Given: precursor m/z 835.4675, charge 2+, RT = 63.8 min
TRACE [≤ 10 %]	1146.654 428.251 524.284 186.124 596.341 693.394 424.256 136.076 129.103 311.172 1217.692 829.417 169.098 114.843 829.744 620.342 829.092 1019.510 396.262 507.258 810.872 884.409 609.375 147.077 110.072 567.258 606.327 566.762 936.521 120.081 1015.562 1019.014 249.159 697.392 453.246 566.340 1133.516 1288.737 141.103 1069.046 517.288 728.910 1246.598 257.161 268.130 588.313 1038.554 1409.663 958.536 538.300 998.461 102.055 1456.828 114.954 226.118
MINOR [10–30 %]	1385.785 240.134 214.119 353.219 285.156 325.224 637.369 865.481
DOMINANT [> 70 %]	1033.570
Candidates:
1. NVAPAAIPAPATPAPPSK 99%
Mods: none
Chemical formula: C76H124N20O22
Monoisotopic mass: 1668.9199 Da
Mass error: +0.3 ppm
Bond coverage: 11 of 17
Measured neutral mass: 1668.920 Da
Stretches of unproven order: N1-V2, P10-A11, P13-A14, P15-K18
Matched peaks: 129.103 (y1-H2O), 141.103 (internal AP-CO), 169.098 (internal AP), 186.124 (a2), 214.119 (b2), 240.134 (internal APA), 257.161 (a3), 268.130 (b3-NH3), 285.156 (b3), 311.172 (internal APAA), 353.219 (internal PAAI), 428.251 (y4), 453.246 (b5), 507.258 (b6-NH3), 517.288 (y11(2+)), 524.284 (b6), 596.341 (y6), 609.375 (a7), 620.342 (b7-NH3), 637.369 (b7), 693.394 (y15(2+)), 697.392 (y7), 728.910 (y16(2+)), 865.481 (y9), 936.521 (y10), 1015.562 (y11-H2O), 1033.570 (y11), 1146.654 (y12), 1217.692 (y13), 1288.737 (y14), 1385.785 (y15), 1456.828 (y16)

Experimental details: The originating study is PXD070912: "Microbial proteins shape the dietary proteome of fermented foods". The sample: material: tempeh; extract: SDS lysate, S-Trap tryptic peptides. The peptides result from digestion with trypsin. The peptide ions were fragmented by HCD; the mass spectrometer was Orbitrap Exploris 480.